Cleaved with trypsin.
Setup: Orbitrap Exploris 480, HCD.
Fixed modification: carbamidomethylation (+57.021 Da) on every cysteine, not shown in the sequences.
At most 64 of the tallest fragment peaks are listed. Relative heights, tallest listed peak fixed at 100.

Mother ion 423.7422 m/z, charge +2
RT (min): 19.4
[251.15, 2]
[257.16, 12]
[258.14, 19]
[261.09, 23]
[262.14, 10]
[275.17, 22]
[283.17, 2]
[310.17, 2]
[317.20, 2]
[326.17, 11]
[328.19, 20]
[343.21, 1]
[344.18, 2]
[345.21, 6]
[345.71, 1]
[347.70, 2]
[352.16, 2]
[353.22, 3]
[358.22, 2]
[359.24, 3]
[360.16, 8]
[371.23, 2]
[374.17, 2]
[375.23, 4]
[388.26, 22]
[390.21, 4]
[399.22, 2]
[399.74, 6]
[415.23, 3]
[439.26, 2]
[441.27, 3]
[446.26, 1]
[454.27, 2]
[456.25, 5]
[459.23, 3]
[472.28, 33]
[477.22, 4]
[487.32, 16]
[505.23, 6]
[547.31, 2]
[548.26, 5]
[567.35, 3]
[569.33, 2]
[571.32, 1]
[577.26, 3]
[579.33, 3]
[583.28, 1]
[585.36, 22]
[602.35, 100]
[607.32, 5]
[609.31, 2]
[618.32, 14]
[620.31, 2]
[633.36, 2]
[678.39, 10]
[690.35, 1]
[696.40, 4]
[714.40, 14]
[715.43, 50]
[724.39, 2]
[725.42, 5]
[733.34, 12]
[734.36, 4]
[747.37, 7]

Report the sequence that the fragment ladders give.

Precursor m/z = 423.7422, charge = 2+, neutral mass = 845.470 Da.

y ladder, read from the C-terminal end, beginning with water plus a proton (19.018):
y2 275.17: +256.15 = a gap that may be K + Q (this step gives no order)
y3 388.26: +113.09 = L/I
y4 487.32: +99.06 = V
y5 602.35: +115.03 = D
y6 715.43: +113.08 = L/I
From the last y ion to the intact peptide (MH+): 131.05 = M

b ladder as read from the N-terminus, with a proton (1.007) as the base:
b? 360.16: +359.15 = a gap (residues unknown)
b? 459.23: +99.07 = V
From: last b ion; to: whole peptide (MH+ - H2O); difference: 369.24 = a gap (residues unknown)

These singly charged ions give only part of the sequence: MLDVL<gap 256.15>. Each L may be isoleucine.

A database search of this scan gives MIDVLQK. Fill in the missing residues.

256.15: QK, 256.154 by calculation
Total: 845.468 Da calculated, 845.470 Da from the precursor.

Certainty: very high
Identified fragments:
mz,ion
257.16,y2-H2O
258.14,y2-NH3
275.17,y2
328.19,int. IDV
358.22,y6++
360.16,b3
371.23,y3-NH3
388.26,y3
415.23,parent-NH3++
441.27,int. IDVL
456.25,int. DVLQ
459.23,b4
487.32,y4
602.35,y5
715.43,y6
Looks chimeric with: MELPLDK (2+), giving b2 261.09, y2 262.14, b3 374.17, y3 375.23, y4 472.28, y5 585.36, y6 714.40